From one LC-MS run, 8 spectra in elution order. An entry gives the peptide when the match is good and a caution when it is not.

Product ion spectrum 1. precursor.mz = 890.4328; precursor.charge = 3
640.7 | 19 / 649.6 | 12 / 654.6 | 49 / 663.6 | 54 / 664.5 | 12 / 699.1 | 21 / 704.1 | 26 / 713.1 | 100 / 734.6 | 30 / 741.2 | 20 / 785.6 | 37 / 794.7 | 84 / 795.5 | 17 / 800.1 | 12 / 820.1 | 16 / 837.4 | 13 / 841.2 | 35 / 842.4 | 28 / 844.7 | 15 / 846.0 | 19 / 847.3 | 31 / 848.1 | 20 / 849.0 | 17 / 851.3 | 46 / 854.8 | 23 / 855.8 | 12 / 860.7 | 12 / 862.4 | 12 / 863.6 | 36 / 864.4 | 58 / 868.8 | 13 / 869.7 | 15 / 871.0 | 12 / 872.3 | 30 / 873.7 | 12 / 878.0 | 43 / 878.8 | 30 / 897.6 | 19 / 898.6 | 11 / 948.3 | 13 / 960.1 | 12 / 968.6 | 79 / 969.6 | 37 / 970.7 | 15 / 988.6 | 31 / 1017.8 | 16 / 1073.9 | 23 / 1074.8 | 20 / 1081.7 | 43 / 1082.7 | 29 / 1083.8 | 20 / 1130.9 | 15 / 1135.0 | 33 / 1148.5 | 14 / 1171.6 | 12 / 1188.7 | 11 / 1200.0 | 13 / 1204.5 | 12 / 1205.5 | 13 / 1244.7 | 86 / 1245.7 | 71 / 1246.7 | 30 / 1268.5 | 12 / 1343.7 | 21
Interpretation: ERDPFEVDLSHVYLAYTEESLR selected as M+1 (confidence 80%) / something unlisted (confidence 20%)
Fragment ions:
640.7 | 19 ? / 649.6 | 12 ? / 654.6 | 49 b11-H2O^2+ / 663.6 | 54 b11^2+ / 664.5 | 12 ? / 699.1 | 21 ? / 704.1 | 26 b12-H2O^2+ / 713.1 | 100 b12^2+ / 734.6 | 30 y6 / 741.2 | 20 y12^2+ / 785.6 | 37 b13-H2O^2+ / 794.7 | 84 b13^2+ / 795.5 | 17 ? / 800.1 | 12 ? / 820.1 | 16 ? / 837.4 | 13 ? / 841.2 | 35 y14^2+ / 842.4 | 28 ? / 844.7 | 15 ? / 846.0 | 19 ? / 847.3 | 31 y21^3+ / 848.1 | 20 ? / 849.0 | 17 ? / 851.3 | 46 b14^2+ / 854.8 | 23 ? / 855.8 | 12 ? / 860.7 | 12 ? / 862.4 | 12 ? / 863.6 | 36 ? / 864.4 | 58 ? / 868.8 | 13 ? / 869.7 | 15 ? / 871.0 | 12 ? / 872.3 | 30 ? / 873.7 | 12 ? / 878.0 | 43 ? / 878.8 | 30 ? / 897.6 | 19 y7 / 898.6 | 11 ? / 948.3 | 13 y16^2+ / 960.1 | 12 ? / 968.6 | 79 y8 / 969.6 | 37 y8 isotope / 970.7 | 15 ? / 988.6 | 31 b8 / 1017.8 | 16 ? / 1073.9 | 23 ? / 1074.8 | 20 ? / 1081.7 | 43 y9 / 1082.7 | 29 y9 isotope / 1083.8 | 20 ? / 1130.9 | 15 ? / 1135.0 | 33 y19^2+ / 1148.5 | 14 ? / 1171.6 | 12 b10-NH3 / 1188.7 | 11 b10 / 1200.0 | 13 ? / 1204.5 | 12 ? / 1205.5 | 13 ? / 1244.7 | 86 y10 / 1245.7 | 71 y10 isotope / 1246.7 | 30 ? / 1268.5 | 12 ? / 1343.7 | 21 y11

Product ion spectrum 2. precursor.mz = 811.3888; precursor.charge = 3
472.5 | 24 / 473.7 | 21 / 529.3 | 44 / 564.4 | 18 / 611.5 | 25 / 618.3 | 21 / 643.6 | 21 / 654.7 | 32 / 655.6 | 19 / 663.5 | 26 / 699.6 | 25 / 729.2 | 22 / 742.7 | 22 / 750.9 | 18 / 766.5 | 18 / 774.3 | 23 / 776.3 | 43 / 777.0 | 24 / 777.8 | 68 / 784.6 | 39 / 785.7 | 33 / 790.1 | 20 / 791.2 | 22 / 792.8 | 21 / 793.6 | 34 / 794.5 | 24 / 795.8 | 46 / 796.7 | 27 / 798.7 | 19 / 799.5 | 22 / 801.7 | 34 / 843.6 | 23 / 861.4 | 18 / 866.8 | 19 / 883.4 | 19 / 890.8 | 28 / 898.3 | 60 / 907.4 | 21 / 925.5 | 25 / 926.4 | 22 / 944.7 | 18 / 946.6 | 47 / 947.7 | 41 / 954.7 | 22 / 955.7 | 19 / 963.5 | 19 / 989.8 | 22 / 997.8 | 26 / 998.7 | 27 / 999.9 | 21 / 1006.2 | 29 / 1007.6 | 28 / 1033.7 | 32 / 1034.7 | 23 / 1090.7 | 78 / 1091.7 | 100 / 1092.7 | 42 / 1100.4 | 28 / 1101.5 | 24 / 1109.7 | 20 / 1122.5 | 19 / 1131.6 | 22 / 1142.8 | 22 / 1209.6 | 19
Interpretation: AC(+57.02)WSLGNAYVSMGSPAQALTFAK selected as M+2 (confidence 85%) / something unlisted (confidence 15%)
Theoretical neutral mass: 2429.1508 Da; Residues the ladder does not order: A1-C2, W3-S4, G6-V10, P15-A22
Fragment ions:
472.5 | 24 ? / 473.7 | 21 ? / 529.3 | 44 ? / 564.4 | 18 ? / 611.5 | 25 y12^2+ / 618.3 | 21 b5 / 643.6 | 21 ? / 654.7 | 32 y13^2+ / 655.6 | 19 ? / 663.5 | 26 ? / 699.6 | 25 b13^2+ / 729.2 | 22 ? / 742.7 | 22 ? / 750.9 | 18 ? / 766.5 | 18 ? / 774.3 | 23 ? / 776.3 | 43 ? / 777.0 | 24 ? / 777.8 | 68 ? / 784.6 | 39 ? / 785.7 | 33 ? / 790.1 | 20 ? / 791.2 | 22 ? / 792.8 | 21 ? / 793.6 | 34 ? / 794.5 | 24 ? / 795.8 | 46 ? / 796.7 | 27 ? / 798.7 | 19 ? / 799.5 | 22 ? / 801.7 | 34 ? / 843.6 | 23 ? / 861.4 | 18 ? / 866.8 | 19 ? / 883.4 | 19 ? / 890.8 | 28 ? / 898.3 | 60 ? / 907.4 | 21 y18^2+ / 925.5 | 25 ? / 926.4 | 22 ? / 944.7 | 18 ? / 946.6 | 47 y9 / 947.7 | 41 ? / 954.7 | 22 ? / 955.7 | 19 ? / 963.5 | 19 y19^2+ / 989.8 | 22 ? / 997.8 | 26 ? / 998.7 | 27 ? / 999.9 | 21 ? / 1006.2 | 29 ? / 1007.6 | 28 ? / 1033.7 | 32 y10 / 1034.7 | 23 y10 isotope / 1090.7 | 78 y11 / 1091.7 | 100 ? / 1092.7 | 42 ? / 1100.4 | 28 y21^2+ / 1101.5 | 24 ? / 1109.7 | 20 ? / 1122.5 | 19 b10 / 1131.6 | 22 ? / 1142.8 | 22 b22^2+ / 1209.6 | 19 b11

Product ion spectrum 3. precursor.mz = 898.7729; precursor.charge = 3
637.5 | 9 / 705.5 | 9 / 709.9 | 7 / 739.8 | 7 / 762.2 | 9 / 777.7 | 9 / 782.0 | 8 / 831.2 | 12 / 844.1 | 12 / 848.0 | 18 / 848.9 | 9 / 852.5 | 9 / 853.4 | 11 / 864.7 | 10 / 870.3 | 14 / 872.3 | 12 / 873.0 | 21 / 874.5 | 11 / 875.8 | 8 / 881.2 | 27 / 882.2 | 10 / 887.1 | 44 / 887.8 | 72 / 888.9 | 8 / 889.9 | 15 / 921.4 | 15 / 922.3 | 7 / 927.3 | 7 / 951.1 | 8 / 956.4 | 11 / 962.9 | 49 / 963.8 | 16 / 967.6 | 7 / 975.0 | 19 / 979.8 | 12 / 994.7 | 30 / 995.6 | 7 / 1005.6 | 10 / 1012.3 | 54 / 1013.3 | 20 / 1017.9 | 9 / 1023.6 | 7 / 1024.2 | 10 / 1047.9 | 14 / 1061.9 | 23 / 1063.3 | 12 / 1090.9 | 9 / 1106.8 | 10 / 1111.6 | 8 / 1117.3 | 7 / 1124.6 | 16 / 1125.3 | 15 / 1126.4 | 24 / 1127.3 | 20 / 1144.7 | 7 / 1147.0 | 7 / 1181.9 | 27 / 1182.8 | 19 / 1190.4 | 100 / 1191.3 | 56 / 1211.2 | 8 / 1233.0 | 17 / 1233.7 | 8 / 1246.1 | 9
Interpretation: WQQEVVETIYDAVN(+0.98)ADTDKIEAR (confidence 50%) / something unlisted (confidence 50%)
Fragment ions:
637.5 | 9 ? / 705.5 | 9 ? / 709.9 | 7 y13^2+ / 739.8 | 7 ? / 762.2 | 9 ? / 777.7 | 9 ? / 782.0 | 8 ? / 831.2 | 12 ? / 844.1 | 12 ? / 848.0 | 18 y15^2+ / 848.9 | 9 ? / 852.5 | 9 ? / 853.4 | 11 ? / 864.7 | 10 ? / 870.3 | 14 ? / 872.3 | 12 ? / 873.0 | 21 ? / 874.5 | 11 b15^2+ / 875.8 | 8 ? / 881.2 | 27 ? / 882.2 | 10 ? / 887.1 | 44 ? / 887.8 | 72 ? / 888.9 | 8 ? / 889.9 | 15 ? / 921.4 | 15 ? / 922.3 | 7 ? / 927.3 | 7 ? / 951.1 | 8 ? / 956.4 | 11 ? / 962.9 | 49 y17^2+ / 963.8 | 16 ? / 967.6 | 7 ? / 975.0 | 19 ? / 979.8 | 12 ? / 994.7 | 30 ? / 995.6 | 7 ? / 1005.6 | 10 ? / 1012.3 | 54 y18^2+ / 1013.3 | 20 ? / 1017.9 | 9 ? / 1023.6 | 7 ? / 1024.2 | 10 ? / 1047.9 | 14 ? / 1061.9 | 23 ? / 1063.3 | 12 ? / 1090.9 | 9 ? / 1106.8 | 10 ? / 1111.6 | 8 ? / 1117.3 | 7 ? / 1124.6 | 16 ? / 1125.3 | 15 ? / 1126.4 | 24 ? / 1127.3 | 20 ? / 1144.7 | 7 ? / 1147.0 | 7 ? / 1181.9 | 27 ? / 1182.8 | 19 ? / 1190.4 | 100 y21^2+ / 1191.3 | 56 ? / 1211.2 | 8 ? / 1233.0 | 17 ? / 1233.7 | 8 ? / 1246.1 | 9 ?

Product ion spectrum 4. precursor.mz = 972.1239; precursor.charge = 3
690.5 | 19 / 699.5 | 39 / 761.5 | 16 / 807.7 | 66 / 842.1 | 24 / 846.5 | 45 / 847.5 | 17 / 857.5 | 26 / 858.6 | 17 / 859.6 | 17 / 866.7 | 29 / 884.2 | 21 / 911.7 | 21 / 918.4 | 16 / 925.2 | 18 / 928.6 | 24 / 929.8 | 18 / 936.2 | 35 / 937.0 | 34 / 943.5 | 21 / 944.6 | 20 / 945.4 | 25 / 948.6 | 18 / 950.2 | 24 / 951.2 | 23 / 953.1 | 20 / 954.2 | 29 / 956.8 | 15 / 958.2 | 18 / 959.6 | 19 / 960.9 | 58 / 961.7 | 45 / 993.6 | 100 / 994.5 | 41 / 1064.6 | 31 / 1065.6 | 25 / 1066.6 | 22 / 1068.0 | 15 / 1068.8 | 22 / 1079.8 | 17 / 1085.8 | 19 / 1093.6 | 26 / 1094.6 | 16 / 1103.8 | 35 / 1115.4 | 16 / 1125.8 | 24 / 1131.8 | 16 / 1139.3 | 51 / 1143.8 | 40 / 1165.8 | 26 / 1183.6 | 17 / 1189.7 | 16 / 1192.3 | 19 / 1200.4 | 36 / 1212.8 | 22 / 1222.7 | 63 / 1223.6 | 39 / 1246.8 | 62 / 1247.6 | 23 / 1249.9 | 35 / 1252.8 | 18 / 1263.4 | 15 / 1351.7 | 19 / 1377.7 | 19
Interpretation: EC(+57.02)VTFAADVPVYIAGQQAFFNYSTSK selected as M+1 (confidence 15%) / EC(+57.02)VTFAADVPVYIAGQQAFFN(+0.98)YSTSK (confidence 10%) / something unlisted (confidence 75%)
Fragment ions under the best match:
690.5 | 19 ? / 699.5 | 39 y6 / 761.5 | 16 b7-H2O / 807.7 | 66 ? / 842.1 | 24 ? / 846.5 | 45 y7 / 847.5 | 17 y7 isotope / 857.5 | 26 ? / 858.6 | 17 ? / 859.6 | 17 ? / 866.7 | 29 ? / 884.2 | 21 ? / 911.7 | 21 ? / 918.4 | 16 ? / 925.2 | 18 ? / 928.6 | 24 ? / 929.8 | 18 ? / 936.2 | 35 ? / 937.0 | 34 ? / 943.5 | 21 ? / 944.6 | 20 ? / 945.4 | 25 ? / 948.6 | 18 ? / 950.2 | 24 ? / 951.2 | 23 ? / 953.1 | 20 ? / 954.2 | 29 ? / 956.8 | 15 ? / 958.2 | 18 ? / 959.6 | 19 ? / 960.9 | 58 y17^2+ or b18^2+ / 961.7 | 45 ? / 993.6 | 100 y8 or b9 / 994.5 | 41 ? / 1064.6 | 31 y9 / 1065.6 | 25 y9 isotope / 1066.6 | 22 ? / 1068.0 | 15 ? / 1068.8 | 22 ? / 1079.8 | 17 ? / 1085.8 | 19 ? / 1093.6 | 26 ? / 1094.6 | 16 ? / 1103.8 | 35 y20^2+ / 1115.4 | 16 ? / 1125.8 | 24 ? / 1131.8 | 16 ? / 1139.3 | 51 y21^2+ / 1143.8 | 40 ? / 1165.8 | 26 ? / 1183.6 | 17 ? / 1189.7 | 16 b11 / 1192.3 | 19 ? / 1200.4 | 36 ? / 1212.8 | 22 y22^2+ / 1222.7 | 63 ? / 1223.6 | 39 ? / 1246.8 | 62 b22^2+ / 1247.6 | 23 ? / 1249.9 | 35 ? / 1252.8 | 18 ? / 1263.4 | 15 y23^2+ / 1351.7 | 19 ? / 1377.7 | 19 y12

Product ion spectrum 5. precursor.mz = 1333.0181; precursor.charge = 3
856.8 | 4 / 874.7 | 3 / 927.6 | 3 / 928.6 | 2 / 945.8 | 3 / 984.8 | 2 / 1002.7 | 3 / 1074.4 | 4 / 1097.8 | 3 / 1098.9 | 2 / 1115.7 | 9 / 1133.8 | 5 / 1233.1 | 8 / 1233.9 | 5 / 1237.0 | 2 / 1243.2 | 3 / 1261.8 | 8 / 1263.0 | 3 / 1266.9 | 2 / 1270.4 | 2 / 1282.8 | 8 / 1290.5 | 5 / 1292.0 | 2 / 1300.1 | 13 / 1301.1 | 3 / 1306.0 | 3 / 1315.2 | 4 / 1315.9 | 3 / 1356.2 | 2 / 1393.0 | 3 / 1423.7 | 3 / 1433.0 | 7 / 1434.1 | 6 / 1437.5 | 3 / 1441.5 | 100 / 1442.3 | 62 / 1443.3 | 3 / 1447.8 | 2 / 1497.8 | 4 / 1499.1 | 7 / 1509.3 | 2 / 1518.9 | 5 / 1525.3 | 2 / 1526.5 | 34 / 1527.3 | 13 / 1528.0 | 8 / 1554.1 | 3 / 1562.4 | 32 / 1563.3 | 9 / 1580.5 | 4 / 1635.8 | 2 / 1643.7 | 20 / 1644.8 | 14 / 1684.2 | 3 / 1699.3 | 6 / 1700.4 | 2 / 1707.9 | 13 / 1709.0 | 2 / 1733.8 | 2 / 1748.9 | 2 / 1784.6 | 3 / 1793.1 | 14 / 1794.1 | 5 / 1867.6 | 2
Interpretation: SLVIGLQYAGIPSVNSLHSVYN(+0.98)FC(+57.02)DKPWVFAQMVR (confidence 65%) / SLVIGLQYAGIPSVN(+0.98)SLHSVYNFC(+57.02)DKPWVFAQMVR (confidence 10%) / something unlisted (confidence 25%)
Fragment ions under the best match:
856.8 | 4 ? / 874.7 | 3 b8 / 927.6 | 3 b9-H2O / 928.6 | 2 ? / 945.8 | 3 b9 / 984.8 | 2 ? / 1002.7 | 3 b10 / 1074.4 | 4 ? / 1097.8 | 3 b11-H2O / 1098.9 | 2 ? / 1115.7 | 9 b11 / 1133.8 | 5 y9 / 1233.1 | 8 ? / 1233.9 | 5 ? / 1237.0 | 2 ? / 1243.2 | 3 y20^2+ / 1261.8 | 8 y10 / 1263.0 | 3 y10 isotope / 1266.9 | 2 ? / 1270.4 | 2 ? / 1282.8 | 8 b13-NH3 / 1290.5 | 5 ? / 1292.0 | 2 ? / 1300.1 | 13 y21^2+ / 1301.1 | 3 ? / 1306.0 | 3 ? / 1315.2 | 4 ? / 1315.9 | 3 ? / 1356.2 | 2 ? / 1393.0 | 3 ? / 1423.7 | 3 ? / 1433.0 | 7 ? / 1434.1 | 6 ? / 1437.5 | 3 ? / 1441.5 | 100 y24^2+ / 1442.3 | 62 ? / 1443.3 | 3 ? / 1447.8 | 2 ? / 1497.8 | 4 ? / 1499.1 | 7 ? / 1509.3 | 2 ? / 1518.9 | 5 y12-H2O / 1525.3 | 2 ? / 1526.5 | 34 y26^2+ / 1527.3 | 13 ? / 1528.0 | 8 ? / 1554.1 | 3 ? / 1562.4 | 32 y27^2+ / 1563.3 | 9 ? / 1580.5 | 4 ? / 1635.8 | 2 ? / 1643.7 | 20 y28^2+ / 1644.8 | 14 ? / 1684.2 | 3 ? / 1699.3 | 6 ? / 1700.4 | 2 ? / 1707.9 | 13 y29^2+ / 1709.0 | 2 ? / 1733.8 | 2 ? / 1748.9 | 2 ? / 1784.6 | 3 ? / 1793.1 | 14 y31^2+ / 1794.1 | 5 ? / 1867.6 | 2 ?

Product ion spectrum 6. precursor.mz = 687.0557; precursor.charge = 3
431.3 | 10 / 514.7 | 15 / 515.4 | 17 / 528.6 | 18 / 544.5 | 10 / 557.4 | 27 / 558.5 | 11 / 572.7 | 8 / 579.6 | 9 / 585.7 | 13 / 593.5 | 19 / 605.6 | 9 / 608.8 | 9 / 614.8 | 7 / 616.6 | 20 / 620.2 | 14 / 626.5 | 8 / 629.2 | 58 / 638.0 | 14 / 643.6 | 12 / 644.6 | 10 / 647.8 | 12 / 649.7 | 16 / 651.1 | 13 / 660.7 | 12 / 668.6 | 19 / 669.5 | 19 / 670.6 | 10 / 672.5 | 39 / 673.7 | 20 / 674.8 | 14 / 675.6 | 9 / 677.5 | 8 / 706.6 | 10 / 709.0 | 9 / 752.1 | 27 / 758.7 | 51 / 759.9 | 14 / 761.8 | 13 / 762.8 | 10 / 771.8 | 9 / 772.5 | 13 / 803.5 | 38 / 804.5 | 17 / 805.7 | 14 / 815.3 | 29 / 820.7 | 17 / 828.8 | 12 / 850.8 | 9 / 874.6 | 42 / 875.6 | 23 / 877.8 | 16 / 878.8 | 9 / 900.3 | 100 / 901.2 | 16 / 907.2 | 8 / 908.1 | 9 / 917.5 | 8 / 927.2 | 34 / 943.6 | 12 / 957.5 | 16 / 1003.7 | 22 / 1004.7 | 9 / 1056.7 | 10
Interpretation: LFGLLVKD(+57.02)IEAMDPSILK (confidence 65%) / LFGLLVK(+57.02)DIEAMDPSILK (confidence 10%) / something unlisted (confidence 25%)
Fragment ions under the best match:
431.3 | 10 b4 / 514.7 | 15 ? / 515.4 | 17 ? / 528.6 | 18 ? / 544.5 | 10 b5 / 557.4 | 27 y5 / 558.5 | 11 y5 isotope / 572.7 | 8 ? / 579.6 | 9 ? / 585.7 | 13 ? / 593.5 | 19 b10^2+ / 605.6 | 9 ? / 608.8 | 9 ? / 614.8 | 7 ? / 616.6 | 20 ? / 620.2 | 14 ? / 626.5 | 8 b6-NH3 / 629.2 | 58 b11^2+ / 638.0 | 14 ? / 643.6 | 12 b6 / 644.6 | 10 ? / 647.8 | 12 ? / 649.7 | 16 ? / 651.1 | 13 ? / 660.7 | 12 ? / 668.6 | 19 ? / 669.5 | 19 ? / 670.6 | 10 ? / 672.5 | 39 y6 / 673.7 | 20 y6 isotope / 674.8 | 14 ? / 675.6 | 9 ? / 677.5 | 8 ? / 706.6 | 10 ? / 709.0 | 9 y12^2+ / 752.1 | 27 b13^2+ / 758.7 | 51 y13^2+ / 759.9 | 14 ? / 761.8 | 13 ? / 762.8 | 10 ? / 771.8 | 9 ? / 772.5 | 13 ? / 803.5 | 38 y7 / 804.5 | 17 y7 isotope / 805.7 | 14 ? / 815.3 | 29 y14^2+ / 820.7 | 17 ? / 828.8 | 12 ? / 850.8 | 9 ? / 874.6 | 42 y8 / 875.6 | 23 y8 isotope / 877.8 | 16 ? / 878.8 | 9 ? / 900.3 | 100 y16^2+ / 901.2 | 16 ? / 907.2 | 8 ? / 908.1 | 9 ? / 917.5 | 8 ? / 927.2 | 34 ? / 943.6 | 12 b8 / 957.5 | 16 ? / 1003.7 | 22 y9 / 1004.7 | 9 y9 isotope / 1056.7 | 10 b9

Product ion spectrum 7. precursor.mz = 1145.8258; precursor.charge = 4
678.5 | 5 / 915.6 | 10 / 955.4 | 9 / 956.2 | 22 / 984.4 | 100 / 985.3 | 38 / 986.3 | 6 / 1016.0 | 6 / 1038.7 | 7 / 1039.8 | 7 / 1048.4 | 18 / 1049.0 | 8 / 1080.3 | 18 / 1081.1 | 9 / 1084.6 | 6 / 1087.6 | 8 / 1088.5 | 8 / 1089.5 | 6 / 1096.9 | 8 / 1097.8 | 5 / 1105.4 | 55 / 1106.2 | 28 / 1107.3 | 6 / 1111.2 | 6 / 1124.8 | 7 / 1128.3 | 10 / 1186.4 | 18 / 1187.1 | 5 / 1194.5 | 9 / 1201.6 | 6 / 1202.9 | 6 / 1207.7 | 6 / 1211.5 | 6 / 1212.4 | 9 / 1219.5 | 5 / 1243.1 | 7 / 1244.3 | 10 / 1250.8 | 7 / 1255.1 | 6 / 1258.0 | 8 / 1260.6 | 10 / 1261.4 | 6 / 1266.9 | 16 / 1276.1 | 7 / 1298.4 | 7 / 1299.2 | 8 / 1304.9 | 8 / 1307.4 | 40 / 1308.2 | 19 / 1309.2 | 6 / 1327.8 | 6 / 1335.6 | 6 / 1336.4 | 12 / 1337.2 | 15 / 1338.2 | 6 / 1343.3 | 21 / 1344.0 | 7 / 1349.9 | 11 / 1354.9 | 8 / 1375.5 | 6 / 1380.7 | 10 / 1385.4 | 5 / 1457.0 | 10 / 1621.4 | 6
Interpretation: LVEVLDDPNEDHLYMVFELVNQGPVMEVPTLKPLSEDQAR selected as M+1 (confidence 30%) / LVEVLDDPNEDHLYMVFELVNQ(+0.98)GPVMEVPTLKPLSEDQAR (confidence 10%) / LVEVLDDPNEDHLYMVFELVNQGPVMEVPTLKPLSEDQ(+0.98)AR (confidence 10%) / LVEVLDDPNEDHLYMVFELVN(+0.98)QGPVMEVPTLKPLSEDQAR (confidence 10%) / something unlisted (confidence 40%)
Fragment ions under the best match:
678.5 | 5 ? / 915.6 | 10 y8 / 955.4 | 9 y17^2+ / 956.2 | 22 ? / 984.4 | 100 y18^2+ / 985.3 | 38 ? / 986.3 | 6 ? / 1016.0 | 6 ? / 1038.7 | 7 ? / 1039.8 | 7 ? / 1048.4 | 18 y19^2+ / 1049.0 | 8 ? / 1080.3 | 18 b18^2+ / 1081.1 | 9 ? / 1084.6 | 6 ? / 1087.6 | 8 ? / 1088.5 | 8 ? / 1089.5 | 6 ? / 1096.9 | 8 ? / 1097.8 | 5 ? / 1105.4 | 55 y20^2+ / 1106.2 | 28 ? / 1107.3 | 6 ? / 1111.2 | 6 ? / 1124.8 | 7 ? / 1128.3 | 10 ? / 1186.4 | 18 b20^2+ / 1187.1 | 5 ? / 1194.5 | 9 ? / 1201.6 | 6 ? / 1202.9 | 6 ? / 1207.7 | 6 ? / 1211.5 | 6 ? / 1212.4 | 9 ? / 1219.5 | 5 ? / 1243.1 | 7 b21^2+ / 1244.3 | 10 ? / 1250.8 | 7 ? / 1255.1 | 6 ? / 1258.0 | 8 ? / 1260.6 | 10 ? / 1261.4 | 6 ? / 1266.9 | 16 y23-H2O^2+ / 1276.1 | 7 ? / 1298.4 | 7 ? / 1299.2 | 8 ? / 1304.9 | 8 ? / 1307.4 | 40 b22^2+ / 1308.2 | 19 ? / 1309.2 | 6 ? / 1327.8 | 6 ? / 1335.6 | 6 b23^2+ / 1336.4 | 12 ? / 1337.2 | 15 ? / 1338.2 | 6 ? / 1343.3 | 21 ? / 1344.0 | 7 ? / 1349.9 | 11 ? / 1354.9 | 8 y12 / 1375.5 | 6 ? / 1380.7 | 10 y36^3+ / 1385.4 | 5 ? / 1457.0 | 10 ? / 1621.4 | 6 ?

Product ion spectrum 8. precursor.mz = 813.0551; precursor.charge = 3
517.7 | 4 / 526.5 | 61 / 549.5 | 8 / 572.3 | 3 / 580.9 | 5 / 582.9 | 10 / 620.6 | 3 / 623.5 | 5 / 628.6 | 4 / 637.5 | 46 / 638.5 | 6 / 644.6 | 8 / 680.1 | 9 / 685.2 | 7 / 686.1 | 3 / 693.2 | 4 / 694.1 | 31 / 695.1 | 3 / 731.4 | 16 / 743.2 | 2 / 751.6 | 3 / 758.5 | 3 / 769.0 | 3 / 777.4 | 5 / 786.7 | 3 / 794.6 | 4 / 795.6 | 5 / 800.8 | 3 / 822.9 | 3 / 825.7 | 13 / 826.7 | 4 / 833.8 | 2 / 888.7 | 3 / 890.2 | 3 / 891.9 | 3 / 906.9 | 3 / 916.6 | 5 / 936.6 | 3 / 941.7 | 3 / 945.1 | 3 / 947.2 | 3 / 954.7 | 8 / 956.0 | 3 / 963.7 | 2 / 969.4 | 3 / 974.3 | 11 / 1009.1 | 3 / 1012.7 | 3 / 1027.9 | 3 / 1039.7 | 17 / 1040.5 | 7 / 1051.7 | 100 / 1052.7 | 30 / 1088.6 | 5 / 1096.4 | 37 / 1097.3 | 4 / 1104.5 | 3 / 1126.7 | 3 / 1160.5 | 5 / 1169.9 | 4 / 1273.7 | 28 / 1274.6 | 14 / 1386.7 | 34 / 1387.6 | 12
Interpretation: VFIMDNC(+57.02)EELIPEYLNFIR and a sodium ion in place of a proton (+21.982 Da), position not fixed by the fragments (confidence 90%)
Fragment ions:
517.7 | 4 ? / 526.5 | 61 y8^2+ / 549.5 | 8 y4 / 572.3 | 3 ? / 580.9 | 5 b9^2+ / 582.9 | 10 y9^2+ / 620.6 | 3 ? / 623.5 | 5 ? / 628.6 | 4 ? / 637.5 | 46 b10^2+ / 638.5 | 6 ? / 644.6 | 8 ? / 680.1 | 9 ? / 685.2 | 7 ? / 686.1 | 3 ? / 693.2 | 4 ? / 694.1 | 31 b11^2+ / 695.1 | 3 ? / 731.4 | 16 ? / 743.2 | 2 ? / 751.6 | 3 ? / 758.5 | 3 ? / 769.0 | 3 ? / 777.4 | 5 ? / 786.7 | 3 ? / 794.6 | 4 ? / 795.6 | 5 ? / 800.8 | 3 ? / 822.9 | 3 ? / 825.7 | 13 y6 / 826.7 | 4 y6 isotope / 833.8 | 2 ? / 888.7 | 3 ? / 890.2 | 3 ? / 891.9 | 3 ? / 906.9 | 3 ? / 916.6 | 5 y14^2+ / 936.6 | 3 ? / 941.7 | 3 ? / 945.1 | 3 b15^2+ / 947.2 | 3 ? / 954.7 | 8 y7 / 956.0 | 3 ? / 963.7 | 2 ? / 969.4 | 3 ? / 974.3 | 11 y15^2+ / 1009.1 | 3 ? / 1012.7 | 3 ? / 1027.9 | 3 ? / 1039.7 | 17 y16^2+ / 1040.5 | 7 ? / 1051.7 | 100 y8 / 1052.7 | 30 y8 isotope / 1088.6 | 5 ? / 1096.4 | 37 y17^2+ / 1097.3 | 4 ? / 1104.5 | 3 ? / 1126.7 | 3 ? / 1160.5 | 5 b9 / 1169.9 | 4 ? / 1273.7 | 28 b10 / 1274.6 | 14 b10 isotope / 1386.7 | 34 b11 / 1387.6 | 12 b11 isotope

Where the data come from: Organism of origin: Mus musculus. Conditions of this sample: run type: fraction series; material: brain; extract: whole proteome, in-gel tryptic digest; fraction: 6. Cleaved with trypsin. MS instrument: LTQ Orbitrap | fragmentation: CID. Fragment masses are of low resolution, good to about 0.5 m/z.